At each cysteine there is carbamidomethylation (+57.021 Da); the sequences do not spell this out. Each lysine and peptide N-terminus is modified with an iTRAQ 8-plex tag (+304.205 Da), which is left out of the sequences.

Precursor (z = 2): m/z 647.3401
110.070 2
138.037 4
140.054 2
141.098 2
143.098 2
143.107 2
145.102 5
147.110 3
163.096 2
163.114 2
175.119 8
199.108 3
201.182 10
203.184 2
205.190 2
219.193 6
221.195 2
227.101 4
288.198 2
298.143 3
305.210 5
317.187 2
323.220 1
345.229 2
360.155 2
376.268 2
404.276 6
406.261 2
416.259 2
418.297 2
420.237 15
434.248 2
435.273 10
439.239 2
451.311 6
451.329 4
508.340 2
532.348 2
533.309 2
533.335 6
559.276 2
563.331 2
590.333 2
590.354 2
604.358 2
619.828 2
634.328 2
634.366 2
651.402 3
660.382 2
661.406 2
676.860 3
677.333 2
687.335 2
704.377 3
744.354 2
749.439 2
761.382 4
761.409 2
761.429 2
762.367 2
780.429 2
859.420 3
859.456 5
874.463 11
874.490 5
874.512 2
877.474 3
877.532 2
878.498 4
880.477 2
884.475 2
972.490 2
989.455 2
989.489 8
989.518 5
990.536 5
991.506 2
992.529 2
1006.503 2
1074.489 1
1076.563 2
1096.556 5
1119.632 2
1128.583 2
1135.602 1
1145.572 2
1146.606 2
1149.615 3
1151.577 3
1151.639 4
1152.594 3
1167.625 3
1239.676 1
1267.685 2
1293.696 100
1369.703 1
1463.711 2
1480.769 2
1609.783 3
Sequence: DIGGPDFLR
Confidence: very high, 99%
Elemental formula: C51[13C]7H92N15[15N]O17; Protein match: Stress-response A/B barrel domain-containing protein (Ahy_A03g017002, A0A445E527); Residues: 51-59
Fragment matches: 175.119 y1, 288.198 y2, 305.210 intact tag, 420.237 b1, 435.273 y3, 533.335 b2, 590.354 b3, 687.335 y6-NH3, 704.377 y6, 744.354 y7-NH3, 761.382 y7, 859.456 b6, 874.490 y8, 1006.503 b7, 1119.632 b8

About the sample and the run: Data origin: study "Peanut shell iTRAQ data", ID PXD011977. This sample is of Arachis hypogaea origin. Experimental condition: run type: fraction series; material: shell; extract: high-pH reversed-phase peptide fraction; itraq channels: mixed treatment conditions. The protein sample was treated with trypsin for digestion. Instrument used: TripleTOF 5600.